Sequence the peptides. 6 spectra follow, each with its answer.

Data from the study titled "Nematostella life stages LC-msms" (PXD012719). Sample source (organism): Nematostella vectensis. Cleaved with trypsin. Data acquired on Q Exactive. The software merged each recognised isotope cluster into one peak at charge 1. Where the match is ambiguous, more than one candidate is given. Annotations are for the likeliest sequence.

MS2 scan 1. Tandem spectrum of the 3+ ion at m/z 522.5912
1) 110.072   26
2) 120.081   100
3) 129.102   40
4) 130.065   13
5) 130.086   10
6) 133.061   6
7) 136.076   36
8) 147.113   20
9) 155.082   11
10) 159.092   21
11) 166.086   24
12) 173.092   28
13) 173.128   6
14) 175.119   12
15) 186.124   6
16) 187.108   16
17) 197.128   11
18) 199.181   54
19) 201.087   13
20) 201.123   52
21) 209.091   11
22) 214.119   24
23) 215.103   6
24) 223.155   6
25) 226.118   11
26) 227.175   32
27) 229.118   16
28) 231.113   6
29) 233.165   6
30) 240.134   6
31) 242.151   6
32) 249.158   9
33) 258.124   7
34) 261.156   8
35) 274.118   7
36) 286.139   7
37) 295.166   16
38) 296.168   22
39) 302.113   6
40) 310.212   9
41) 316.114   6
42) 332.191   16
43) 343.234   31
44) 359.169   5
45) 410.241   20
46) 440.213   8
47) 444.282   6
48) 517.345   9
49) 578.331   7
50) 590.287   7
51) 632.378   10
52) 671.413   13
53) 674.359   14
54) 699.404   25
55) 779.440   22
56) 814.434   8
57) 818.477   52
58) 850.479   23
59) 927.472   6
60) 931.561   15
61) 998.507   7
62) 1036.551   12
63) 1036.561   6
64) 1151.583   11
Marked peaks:
imm. F: 120.081
int(LTK): 343.234
a2: 173.092
y7: 850.479
y6: 779.440
imm. W: 159.092
b2: 201.087
y1: 175.119
y9: 1151.583
y5: 632.378
y4: 517.345
b3: 316.114
y8: 1036.561
Putative peptide: AEDVDWAFDLTKR [0.99]
Calculated monoisotopic mass: 1564.7522 Da
Protein: N-alpha-acetyltransferase 40 (NEMVEDRAFT_v1g233638, A7SV95)
Stretches of unproven order: A1-E2, L10-K12

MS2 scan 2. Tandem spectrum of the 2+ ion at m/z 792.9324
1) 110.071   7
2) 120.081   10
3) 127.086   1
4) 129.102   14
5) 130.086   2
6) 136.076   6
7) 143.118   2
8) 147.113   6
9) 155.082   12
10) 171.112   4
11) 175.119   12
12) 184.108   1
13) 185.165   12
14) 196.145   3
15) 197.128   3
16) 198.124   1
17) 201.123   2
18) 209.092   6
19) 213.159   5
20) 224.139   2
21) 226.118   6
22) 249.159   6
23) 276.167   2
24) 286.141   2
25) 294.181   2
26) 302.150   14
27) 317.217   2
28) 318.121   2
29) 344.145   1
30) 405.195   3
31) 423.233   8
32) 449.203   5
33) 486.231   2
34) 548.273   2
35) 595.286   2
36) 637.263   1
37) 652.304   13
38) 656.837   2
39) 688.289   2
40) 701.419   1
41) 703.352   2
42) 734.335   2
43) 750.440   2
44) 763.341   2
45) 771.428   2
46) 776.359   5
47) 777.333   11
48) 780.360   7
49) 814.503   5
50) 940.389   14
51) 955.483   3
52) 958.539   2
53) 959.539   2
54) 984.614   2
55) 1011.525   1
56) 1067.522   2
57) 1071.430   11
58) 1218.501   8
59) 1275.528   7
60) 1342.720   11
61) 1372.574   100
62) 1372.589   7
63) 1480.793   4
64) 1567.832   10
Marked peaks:
y1-H2O: 129.102
y14: 1342.720
b2-NH3: 226.118
y1: 147.113
y8: 814.503
b10: 955.483
y3: 317.217
y10: 984.614
y1-NH3: 130.086
b5: 486.231
y7: 701.419
Putative peptide: NKGGEDAVLALAEGLK [0.90]
Calculated monoisotopic mass: 1583.8519 Da
Protein: Deoxyhypusine hydroxylase (NEMVEDRAFT_v1g167688, A7S8F4)
Stretches of unproven order: N1-K2, G3-E5, A7-V8, L11-E13, G14-L15

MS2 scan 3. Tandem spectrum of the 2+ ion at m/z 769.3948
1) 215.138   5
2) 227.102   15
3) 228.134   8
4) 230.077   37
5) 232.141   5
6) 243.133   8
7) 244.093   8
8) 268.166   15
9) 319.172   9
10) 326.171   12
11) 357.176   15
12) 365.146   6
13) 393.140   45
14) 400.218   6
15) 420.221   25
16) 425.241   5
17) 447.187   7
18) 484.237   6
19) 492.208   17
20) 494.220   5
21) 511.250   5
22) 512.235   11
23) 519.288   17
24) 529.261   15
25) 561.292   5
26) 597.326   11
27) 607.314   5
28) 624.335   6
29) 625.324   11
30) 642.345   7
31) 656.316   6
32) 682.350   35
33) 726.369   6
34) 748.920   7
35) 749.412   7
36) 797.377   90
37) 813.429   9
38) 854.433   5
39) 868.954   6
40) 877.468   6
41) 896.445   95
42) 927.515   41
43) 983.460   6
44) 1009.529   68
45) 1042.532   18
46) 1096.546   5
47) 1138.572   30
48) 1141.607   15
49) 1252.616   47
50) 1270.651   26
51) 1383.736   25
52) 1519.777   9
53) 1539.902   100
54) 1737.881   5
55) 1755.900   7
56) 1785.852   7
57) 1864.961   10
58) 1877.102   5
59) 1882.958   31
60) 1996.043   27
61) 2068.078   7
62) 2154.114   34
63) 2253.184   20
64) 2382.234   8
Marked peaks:
y8: 896.445
y7: 797.377
y9: 1009.529
y11: 1252.616
y6: 682.350
y10: 1138.572
y4: 420.221
y5: 519.288
b5: 529.261
int(LNE): 357.176
b3-H2O: 268.166
b6-NH3: 625.324
b5-NH3: 512.235
y3: 319.172
int(EL): 243.133
int(LN): 228.134
int(NE): 244.093
b6: 642.345
b6-H2O: 624.335
b4: 400.218
b5-H2O: 511.250
y2: 232.141
int(TL): 215.138
Putative peptide: ATLNELVDYVTSGR [0.99]
Calculated monoisotopic mass: 1536.7784 Da
Protein: Serine/threonine protein phosphatase 2A regulatory subunit (NEMVEDRAFT_v1g159439, A7RJB0)
Stretches of unproven order: A1-L3, G13-R14

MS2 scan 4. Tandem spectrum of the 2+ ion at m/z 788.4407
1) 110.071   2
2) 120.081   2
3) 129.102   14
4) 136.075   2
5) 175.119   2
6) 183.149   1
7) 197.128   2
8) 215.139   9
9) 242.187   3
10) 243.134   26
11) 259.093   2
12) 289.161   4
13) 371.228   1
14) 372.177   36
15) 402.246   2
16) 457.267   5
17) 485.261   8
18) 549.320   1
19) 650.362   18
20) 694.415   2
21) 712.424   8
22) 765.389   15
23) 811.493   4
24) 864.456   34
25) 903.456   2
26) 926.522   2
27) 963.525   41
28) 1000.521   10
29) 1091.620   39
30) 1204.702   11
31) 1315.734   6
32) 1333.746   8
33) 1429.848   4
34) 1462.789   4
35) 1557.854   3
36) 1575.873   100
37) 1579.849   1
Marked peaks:
p: 1575.873
y9: 963.525
y10: 1091.620
b3: 372.177
y8: 864.456
b2: 243.134
y6: 650.362
y7: 765.389
y11: 1204.702
a2: 215.139
b6: 712.424
b4: 485.261
y12: 1333.746
y12-H2O: 1315.734
a4: 457.267
y13: 1462.789
b7: 811.493
y3: 289.161
int(IK): 242.187
b6-H2O: 694.415
int(EE): 259.093
b8: 926.522
y1: 175.119
y4: 402.246
imm. F: 120.081
int(EIK): 371.228
y5: 549.320
Putative peptide: LEEIKVVDTFLGGR [0.99]
Calculated monoisotopic mass: 1574.8668 Da
Stretches of unproven order: none

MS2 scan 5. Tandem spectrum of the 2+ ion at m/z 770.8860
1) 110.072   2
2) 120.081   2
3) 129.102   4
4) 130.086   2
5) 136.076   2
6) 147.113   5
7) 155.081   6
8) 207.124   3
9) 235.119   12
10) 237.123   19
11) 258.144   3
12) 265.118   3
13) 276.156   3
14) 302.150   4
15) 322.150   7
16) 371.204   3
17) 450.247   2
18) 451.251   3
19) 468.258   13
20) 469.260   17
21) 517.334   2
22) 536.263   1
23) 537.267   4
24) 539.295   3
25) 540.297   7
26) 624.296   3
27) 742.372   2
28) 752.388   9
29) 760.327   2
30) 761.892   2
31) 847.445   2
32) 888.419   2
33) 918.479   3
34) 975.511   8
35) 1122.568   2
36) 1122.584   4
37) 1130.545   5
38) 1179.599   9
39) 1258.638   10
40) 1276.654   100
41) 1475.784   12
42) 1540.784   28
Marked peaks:
y12: 1276.654
a2: 237.123
y12-H2O: 1258.638
y11: 1179.599
y9: 975.511
int(PG): 155.081
y1: 147.113
int(PGF): 302.150
y10: 1122.584
y1-H2O: 129.102
b2: 265.118
y2: 276.156
y8: 918.479
y2-H2O: 258.144
y4: 517.334
y7: 847.445
y1-NH3: 130.086
imm. F: 120.081
imm. Y: 136.076
Putative peptide: TYPGFGANTDKIEK [0.99]
Calculated monoisotopic mass: 1539.7569 Da
Protein: HEBP2 protein (NEMVEDRAFT_v1g125664, A7SP48)
Stretches of unproven order: T1-Y2, N8-D10, K11-I12

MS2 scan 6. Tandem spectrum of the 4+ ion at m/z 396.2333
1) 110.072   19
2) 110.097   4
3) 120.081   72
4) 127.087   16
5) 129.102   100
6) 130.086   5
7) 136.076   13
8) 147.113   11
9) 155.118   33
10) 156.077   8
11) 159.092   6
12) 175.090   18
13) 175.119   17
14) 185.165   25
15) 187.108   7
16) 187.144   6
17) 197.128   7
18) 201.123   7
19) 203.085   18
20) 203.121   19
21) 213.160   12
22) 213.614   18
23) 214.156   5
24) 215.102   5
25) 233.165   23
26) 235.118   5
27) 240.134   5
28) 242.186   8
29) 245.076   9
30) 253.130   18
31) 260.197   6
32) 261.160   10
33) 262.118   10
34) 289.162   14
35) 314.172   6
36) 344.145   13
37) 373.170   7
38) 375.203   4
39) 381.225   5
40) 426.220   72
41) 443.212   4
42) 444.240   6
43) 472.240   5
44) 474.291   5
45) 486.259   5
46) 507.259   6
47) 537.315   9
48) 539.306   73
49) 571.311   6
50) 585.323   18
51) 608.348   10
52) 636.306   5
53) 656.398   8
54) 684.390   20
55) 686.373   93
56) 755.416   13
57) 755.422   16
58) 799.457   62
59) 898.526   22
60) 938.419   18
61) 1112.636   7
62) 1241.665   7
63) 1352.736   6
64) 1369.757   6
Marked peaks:
y5: 686.373
y4: 539.306
y3: 426.220
imm. F: 120.081
y6: 799.457
a2: 185.165
int(LF-CO): 233.165
y7: 898.526
b6: 684.390
imm. H: 110.072
y3^2: 213.614
b5: 585.323
y1: 175.119
y2: 289.162
int(EDV): 344.145
b2: 213.160
int(LF): 261.160
int(ED): 245.076
int(LK): 242.186
a6: 656.398
int(KED): 373.170
y10: 1241.665
int(DV-CO): 187.108
y11: 1369.757
int(DVV): 314.172
y11-NH3: 1352.736
int(LKED): 486.259
int(DV): 215.102
int(KEDV): 472.240
int(EDVV): 443.212
Putative peptide: VLKEDVVLFIHNR [0.99]
Calculated monoisotopic mass: 1580.9039 Da
Protein: Dihydrolipoamide acetyltransferase component of pyruvate dehydrogenase complex (NEMVEDRAFT_v1g90374, A7RQN7)
Stretches of unproven order: V1-L2, E4-D5